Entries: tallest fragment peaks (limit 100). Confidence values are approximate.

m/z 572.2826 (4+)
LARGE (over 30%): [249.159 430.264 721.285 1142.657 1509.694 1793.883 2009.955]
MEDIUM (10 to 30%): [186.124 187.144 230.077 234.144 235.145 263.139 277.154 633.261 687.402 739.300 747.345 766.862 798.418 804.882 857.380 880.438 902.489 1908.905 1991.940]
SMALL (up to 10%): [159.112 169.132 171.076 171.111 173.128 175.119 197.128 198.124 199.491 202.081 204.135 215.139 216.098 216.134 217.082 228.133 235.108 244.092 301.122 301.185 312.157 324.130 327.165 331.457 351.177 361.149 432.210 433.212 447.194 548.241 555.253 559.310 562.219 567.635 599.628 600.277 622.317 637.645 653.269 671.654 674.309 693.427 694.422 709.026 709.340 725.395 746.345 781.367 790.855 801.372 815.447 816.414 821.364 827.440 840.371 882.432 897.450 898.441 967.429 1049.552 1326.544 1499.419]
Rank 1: YITDGKVDNAC(+57.02)FSQKEPVSK
Chance of being right: 0.99
Other possibilities: none found
Chemical formula: C99H156N26O34S; Theoretical neutral mass: 2285.0998 Da; Error: +0.7 ppm; Matched intensity: 52%; Cleavages seen: 11 of 19; Protein: Uncharacterized protein (SAMN05444388_11568, A0A1M5V0J2); Position in protein: 122-141; Precursor neutral mass: 2285.101 Da; Order taken from the database: Y1-I2, G5-K6, D8-C11, S13-Q14, P17-V18, S19-K20
Fragment matches:
- int. PV-CO, 169.132
- int. GK, 186.124
- int. IT-CO, 187.144
- int. PV, 197.128
- int. DN-CO, 202.081
- int. IT, 215.139
- int. SQ, 216.098
- y2-H2O, 216.134
- int. TD, 217.082
- int. DN, 230.077
- y2, 234.144
- int. FS, 235.108
- a2, 249.159
- b2, 277.154
- y4, 430.264
- y5, 559.310
- y6, 687.402
- y13-H2O++, 746.345
- y14++, 804.882
- y16++, 897.450
- y8, 902.489
- y9, 1049.552
- y13, 1509.694
- y16, 1793.883
- y17, 1908.905
- y18-H2O, 1991.940
- y18, 2009.955

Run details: The sample is from Flavobacterium johnsoniae. Sample details: strain: CJ1827 (streptomycin-resistant derivative of ATCC 17061); material: cell lysate; medium: Casitone Yeast Extract (CYE); extract: anti-GFP co-immunoprecipitation after DSSO cross-linking. Enzyme: trypsin. Source instrument: Q Exactive Plus. Where isotope peaks gave a fragment's charge, it was converted to its singly charged m/z.